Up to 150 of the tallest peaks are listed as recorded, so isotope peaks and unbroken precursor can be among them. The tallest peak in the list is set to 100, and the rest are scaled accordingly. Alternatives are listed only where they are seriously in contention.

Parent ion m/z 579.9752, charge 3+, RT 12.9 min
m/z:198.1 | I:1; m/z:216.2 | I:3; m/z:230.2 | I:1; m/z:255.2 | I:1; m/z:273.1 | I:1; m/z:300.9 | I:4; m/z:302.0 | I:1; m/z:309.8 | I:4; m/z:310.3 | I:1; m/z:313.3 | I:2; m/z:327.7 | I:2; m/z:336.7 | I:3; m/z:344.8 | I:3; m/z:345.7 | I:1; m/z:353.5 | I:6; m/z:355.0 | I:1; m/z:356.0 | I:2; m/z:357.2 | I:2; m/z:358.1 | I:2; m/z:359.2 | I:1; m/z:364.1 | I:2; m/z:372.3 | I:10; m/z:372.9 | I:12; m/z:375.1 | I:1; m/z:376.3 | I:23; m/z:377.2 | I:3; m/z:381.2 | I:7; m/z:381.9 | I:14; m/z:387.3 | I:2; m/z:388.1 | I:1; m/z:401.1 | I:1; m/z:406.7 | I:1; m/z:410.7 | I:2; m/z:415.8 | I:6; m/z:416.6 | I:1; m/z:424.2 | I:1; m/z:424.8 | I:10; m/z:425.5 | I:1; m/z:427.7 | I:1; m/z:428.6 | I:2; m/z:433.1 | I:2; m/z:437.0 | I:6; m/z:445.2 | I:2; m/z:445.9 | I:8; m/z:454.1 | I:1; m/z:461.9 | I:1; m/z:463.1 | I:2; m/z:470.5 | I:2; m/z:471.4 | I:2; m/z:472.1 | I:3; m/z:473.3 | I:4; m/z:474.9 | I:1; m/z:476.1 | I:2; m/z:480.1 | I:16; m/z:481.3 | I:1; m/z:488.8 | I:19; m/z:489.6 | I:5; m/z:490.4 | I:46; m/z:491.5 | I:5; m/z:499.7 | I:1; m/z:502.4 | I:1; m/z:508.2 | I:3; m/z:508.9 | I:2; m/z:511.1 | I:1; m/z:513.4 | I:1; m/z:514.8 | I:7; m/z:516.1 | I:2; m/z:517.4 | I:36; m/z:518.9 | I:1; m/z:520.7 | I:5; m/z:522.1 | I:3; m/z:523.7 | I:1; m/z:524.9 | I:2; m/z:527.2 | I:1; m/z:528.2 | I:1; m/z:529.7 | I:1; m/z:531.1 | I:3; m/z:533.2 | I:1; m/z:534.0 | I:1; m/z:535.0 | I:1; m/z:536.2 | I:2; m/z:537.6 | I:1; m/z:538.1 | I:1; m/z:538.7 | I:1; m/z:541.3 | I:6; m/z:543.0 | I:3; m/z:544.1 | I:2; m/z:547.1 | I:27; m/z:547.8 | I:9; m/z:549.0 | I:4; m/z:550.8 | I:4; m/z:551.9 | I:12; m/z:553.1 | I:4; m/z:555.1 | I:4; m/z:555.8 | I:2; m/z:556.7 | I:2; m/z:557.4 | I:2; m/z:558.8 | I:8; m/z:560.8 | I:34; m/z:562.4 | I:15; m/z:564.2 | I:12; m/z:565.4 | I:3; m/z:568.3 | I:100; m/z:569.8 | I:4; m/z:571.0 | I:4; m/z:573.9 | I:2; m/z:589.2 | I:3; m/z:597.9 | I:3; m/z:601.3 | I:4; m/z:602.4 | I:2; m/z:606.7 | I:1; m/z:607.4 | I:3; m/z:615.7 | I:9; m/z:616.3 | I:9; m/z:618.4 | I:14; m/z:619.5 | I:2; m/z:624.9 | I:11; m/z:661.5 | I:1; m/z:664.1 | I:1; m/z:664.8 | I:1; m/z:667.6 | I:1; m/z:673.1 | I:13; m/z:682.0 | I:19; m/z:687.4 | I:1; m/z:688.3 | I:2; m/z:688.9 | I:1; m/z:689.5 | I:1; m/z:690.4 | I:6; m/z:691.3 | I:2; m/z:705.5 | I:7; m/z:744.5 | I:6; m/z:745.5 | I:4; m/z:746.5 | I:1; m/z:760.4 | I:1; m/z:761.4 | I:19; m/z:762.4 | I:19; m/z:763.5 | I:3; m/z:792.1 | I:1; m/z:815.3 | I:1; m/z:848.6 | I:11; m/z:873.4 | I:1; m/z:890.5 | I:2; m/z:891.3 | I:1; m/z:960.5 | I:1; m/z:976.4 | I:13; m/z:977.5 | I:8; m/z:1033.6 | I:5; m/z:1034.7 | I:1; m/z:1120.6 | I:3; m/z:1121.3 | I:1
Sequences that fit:
1. (tmt)-SQGSTASQGSQNK(tmt), probability 0.99
Modifications: a TMT 6/10/11-plex tag on the N-terminus and a TMT 6/10/11-plex tag on K13
Calculated monoisotopic mass: 1736.9059 Da
Precursor mass error: -1.2 ppm
Matched intensity: 44%
Bonds covered: 9 of 12
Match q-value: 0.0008
Source protein: Aurora kinase B (Aurkb, O70126)
Taxon: Mus musculus
Measured neutral mass: 1736.904 Da
Order not shown by the fragments: S1-S4
Fragment matches:
- y2, 490.4
- b9(2+), 517.4
- b10(2+), 560.8
- y1, 376.3
- b12(2+), 682.0
- y5, 762.4
- b8(2+), 488.8
- b6, 761.4
- y3, 618.4
- b12-H2O(2+), 673.1
- b8, 976.4
- b10-H2O(2+), 551.9
- b11(2+), 624.9
- b6-H2O(2+), 372.3
- b7(2+), 424.8
- y6(2+), 445.9
- y4, 705.5
- b6(2+), 381.2
- b5, 690.4
- b7-H2O(2+), 415.8
- y2 M+1, 491.5
- b9, 1033.6
- y2-NH3, 473.3
- b10, 1120.6
- b4, 589.2
- y5 M+1, 763.5
- y1 M+1, 377.2
- y8(2+), 524.9
- y3 M+1, 619.5
- b5 M+1, 691.3
- b9 M+1, 1034.7

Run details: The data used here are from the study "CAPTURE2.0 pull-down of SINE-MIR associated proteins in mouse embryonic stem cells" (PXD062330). Organism(s): Mus musculus. Enzyme used for proteolysis: trypsin. Instrument = Orbitrap Eclipse; fragmentation = CID. Fragment tolerance: 0.5 m/z.